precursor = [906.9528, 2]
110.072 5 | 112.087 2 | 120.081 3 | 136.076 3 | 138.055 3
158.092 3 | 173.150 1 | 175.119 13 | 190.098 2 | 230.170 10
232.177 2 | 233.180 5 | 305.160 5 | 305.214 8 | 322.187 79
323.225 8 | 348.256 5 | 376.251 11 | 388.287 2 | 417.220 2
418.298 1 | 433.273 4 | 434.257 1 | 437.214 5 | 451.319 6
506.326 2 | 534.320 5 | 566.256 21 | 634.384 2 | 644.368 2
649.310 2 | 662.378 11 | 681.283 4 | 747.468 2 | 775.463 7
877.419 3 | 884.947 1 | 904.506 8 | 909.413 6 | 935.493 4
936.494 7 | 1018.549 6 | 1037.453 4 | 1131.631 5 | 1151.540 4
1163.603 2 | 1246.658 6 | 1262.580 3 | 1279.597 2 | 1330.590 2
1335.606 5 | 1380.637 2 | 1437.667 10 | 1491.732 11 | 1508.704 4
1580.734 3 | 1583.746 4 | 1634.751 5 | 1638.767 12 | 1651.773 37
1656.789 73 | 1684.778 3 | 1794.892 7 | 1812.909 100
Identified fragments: no assignments
Potential peptides: no peptide assigned

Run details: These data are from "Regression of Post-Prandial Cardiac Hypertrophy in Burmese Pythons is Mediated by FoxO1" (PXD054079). The sample material stems from Python bivittatus. Sample conditions: material: heart ventricle tissue; mixed: pooled feeding timepoints (TMT multiplex). Digestion protease: trypsin. Spectrometer: Q Exactive HF-X. These are deconvoluted peaks, so an ion of higher charge, the precursor included, can appear at its 1+ m/z.